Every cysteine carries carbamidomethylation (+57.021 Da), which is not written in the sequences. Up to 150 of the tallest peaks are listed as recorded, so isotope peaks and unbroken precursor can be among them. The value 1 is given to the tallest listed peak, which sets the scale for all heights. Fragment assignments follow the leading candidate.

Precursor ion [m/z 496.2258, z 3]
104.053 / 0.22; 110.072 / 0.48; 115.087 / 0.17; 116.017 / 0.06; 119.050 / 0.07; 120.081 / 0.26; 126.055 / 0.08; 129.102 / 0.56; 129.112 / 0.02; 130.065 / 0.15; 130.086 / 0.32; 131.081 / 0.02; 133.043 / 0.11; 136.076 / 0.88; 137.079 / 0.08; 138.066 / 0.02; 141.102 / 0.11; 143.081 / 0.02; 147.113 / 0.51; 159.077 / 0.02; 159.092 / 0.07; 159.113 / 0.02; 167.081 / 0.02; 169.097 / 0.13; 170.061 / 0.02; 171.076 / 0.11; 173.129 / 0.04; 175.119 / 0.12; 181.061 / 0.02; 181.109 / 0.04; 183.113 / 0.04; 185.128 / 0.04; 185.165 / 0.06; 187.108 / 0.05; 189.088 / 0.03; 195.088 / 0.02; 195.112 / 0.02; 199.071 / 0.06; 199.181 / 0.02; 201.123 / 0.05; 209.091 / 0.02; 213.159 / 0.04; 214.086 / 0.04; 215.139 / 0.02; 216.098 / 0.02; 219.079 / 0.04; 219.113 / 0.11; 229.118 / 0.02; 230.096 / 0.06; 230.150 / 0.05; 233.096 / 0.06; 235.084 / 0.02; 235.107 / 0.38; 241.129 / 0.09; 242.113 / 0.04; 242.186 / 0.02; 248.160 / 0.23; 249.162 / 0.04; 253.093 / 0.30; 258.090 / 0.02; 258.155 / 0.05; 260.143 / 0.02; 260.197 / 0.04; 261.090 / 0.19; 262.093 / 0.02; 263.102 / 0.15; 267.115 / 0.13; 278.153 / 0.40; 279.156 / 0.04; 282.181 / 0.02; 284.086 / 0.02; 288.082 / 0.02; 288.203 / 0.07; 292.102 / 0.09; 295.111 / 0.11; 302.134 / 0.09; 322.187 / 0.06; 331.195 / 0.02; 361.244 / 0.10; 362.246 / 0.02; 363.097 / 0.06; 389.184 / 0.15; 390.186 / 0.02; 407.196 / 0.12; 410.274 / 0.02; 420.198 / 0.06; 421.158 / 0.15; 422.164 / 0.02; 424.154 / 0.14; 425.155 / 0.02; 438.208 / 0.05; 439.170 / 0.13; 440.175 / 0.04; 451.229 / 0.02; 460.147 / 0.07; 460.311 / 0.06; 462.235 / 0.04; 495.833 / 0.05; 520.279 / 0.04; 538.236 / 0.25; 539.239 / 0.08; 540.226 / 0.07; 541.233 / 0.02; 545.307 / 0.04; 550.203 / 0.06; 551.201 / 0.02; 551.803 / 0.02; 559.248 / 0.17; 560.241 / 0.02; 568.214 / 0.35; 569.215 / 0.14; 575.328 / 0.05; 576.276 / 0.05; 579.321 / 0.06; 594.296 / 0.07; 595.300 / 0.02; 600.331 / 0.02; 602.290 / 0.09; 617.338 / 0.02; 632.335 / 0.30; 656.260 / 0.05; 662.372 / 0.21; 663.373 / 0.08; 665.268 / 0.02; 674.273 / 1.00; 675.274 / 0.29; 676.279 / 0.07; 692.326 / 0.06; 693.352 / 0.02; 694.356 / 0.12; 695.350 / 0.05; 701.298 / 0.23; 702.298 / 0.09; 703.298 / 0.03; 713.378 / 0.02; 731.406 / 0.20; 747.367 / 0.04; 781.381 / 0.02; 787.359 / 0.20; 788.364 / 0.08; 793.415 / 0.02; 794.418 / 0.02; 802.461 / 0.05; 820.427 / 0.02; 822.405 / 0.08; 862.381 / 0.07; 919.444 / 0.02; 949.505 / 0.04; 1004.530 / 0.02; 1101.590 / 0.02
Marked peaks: 147.113 y1, 248.160 y2, 361.244 y3, 460.311 y4, 662.372 y6, 822.405 y7, 919.444 y8, 253.093 b2, 439.170 b3, 568.214 b4, 665.268 b5, 129.102 y1-H2O, 130.086 y1-NH3, 230.150 y2-H2O, 451.229 y8-H2O^2, 235.084 b2-H2O, 421.158 b3-H2O, 550.203 b4-H2O, 302.134 internal-SDV, 363.097 internal-CSD, 460.147 internal-PCSD, 110.072 imm. H, 133.043 imm. C(cam), 159.092 imm. W, 249.162 y2 iso1, 362.246 y3 iso1, 422.164 b3-H2O iso1, 440.175 b3 iso1, 551.201 b4-H2O iso1, 569.215 b4 iso1, 663.373 y6 iso1
First choice: HDWEPCSDVITK
Estimated probability: 99%
Modified residues: only the fixed ones | Mass error: -0.2 ppm | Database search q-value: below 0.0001 | Measured neutral mass: 1485.656 Da | Stretches of unproven order: H1-D2, S7-D8

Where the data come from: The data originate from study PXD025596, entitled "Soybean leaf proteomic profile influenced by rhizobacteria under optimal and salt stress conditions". The biological source of the sample is Glycine max. Conditions of this sample: material: leaf; setting: growth chamber, vermiculite; time: 28 days after planting. Digestion enzyme: trypsin. The experiment used Q Exactive HF as its mass spectrometer.